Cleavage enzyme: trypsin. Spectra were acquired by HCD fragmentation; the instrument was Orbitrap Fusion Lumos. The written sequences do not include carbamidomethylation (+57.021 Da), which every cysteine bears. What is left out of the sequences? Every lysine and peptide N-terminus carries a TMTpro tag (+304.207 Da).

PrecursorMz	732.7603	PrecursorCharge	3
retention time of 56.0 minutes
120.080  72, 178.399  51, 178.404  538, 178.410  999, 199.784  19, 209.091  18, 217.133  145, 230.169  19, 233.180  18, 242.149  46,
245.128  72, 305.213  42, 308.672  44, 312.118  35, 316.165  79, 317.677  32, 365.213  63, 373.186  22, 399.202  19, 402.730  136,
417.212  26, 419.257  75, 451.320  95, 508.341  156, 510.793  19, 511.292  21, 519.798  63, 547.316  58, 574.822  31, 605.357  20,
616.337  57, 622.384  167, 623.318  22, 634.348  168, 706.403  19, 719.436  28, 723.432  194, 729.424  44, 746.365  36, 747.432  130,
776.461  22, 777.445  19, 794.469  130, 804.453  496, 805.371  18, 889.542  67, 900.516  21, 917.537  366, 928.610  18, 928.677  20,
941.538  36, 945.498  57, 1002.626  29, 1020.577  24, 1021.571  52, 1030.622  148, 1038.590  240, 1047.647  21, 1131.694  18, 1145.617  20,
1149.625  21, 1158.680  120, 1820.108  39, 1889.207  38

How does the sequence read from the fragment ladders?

The precursor ion at m/z 732.7603 carries charge 3+, so its neutral mass is 2195.259 Da.

The y-ion series, read from the C-terminus, with a start of 19.018 (water plus a proton):
y1 451.320: +432.302 = K(+304.21)
y2 508.341: +57.021 = G
y3 622.384: +114.043 = N
y4 723.432: +101.048 = T
y5 794.469: +71.037 = A
y6 941.538: +147.069 = F
y7 1038.590: +97.052 = P
From the last y ion to the whole peptide (MH+): 1157.68 = a gap, not read here

Reading the b ions from the N-terminus, with a proton (1.007) as the start:
b1 419.257: +418.250 = N with the terminal +304.21
b2 547.316: +128.059 = Q
b3 634.348: +87.032 = S
b4 747.432: +113.084 = L/I
b5 804.453: +57.021 = G
b6 917.537: +113.084 = L/I
b7 1030.622: +113.085 = L/I
b8 1158.680: +128.058 = Q

The peptide that matches is NQSIGLIQPFATNGK, with a calculated mass of 2195.256 Da. Caveat: nothing in these steps tells L from I.

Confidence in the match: 0.99
Interpreted peaks: {"120.080": "Imm-F", "217.133": "int PF-CO", "242.149": "int IQ", "245.128": "int PF", "305.213": "intact tag", "316.165": "int PFA", "373.186": "int QPF", "417.212": "int PFAT", "419.257": "b1", "451.320": "y1", "508.341": "y2", "510.793": "y7-H2O^2", "511.292": "y7-H2O^2 M+1", "519.798": "y7^2", "547.316": "b2", "574.822": "y8-H2O^2", "605.357": "y3-NH3", "616.337": "b3-H2O", "622.384": "y3", "634.348": "b3", "706.403": "y4-NH3", "719.436": "a4", "723.432": "y4", "729.424": "b4-H2O", "747.432": "b4", "776.461": "y5-H2O", "777.445": "y5-NH3", "794.469": "y5", "804.453": "b5", "889.542": "a6", "900.516": "b6-NH3", "917.537": "b6", "941.538": "y6", "1002.626": "a7", "1020.577": "y7-H2O", "1021.571": "y7-NH3", "1030.622": "b7", "1038.590": "y7", "1149.625": "y8-NH3", "1158.680": "b8"}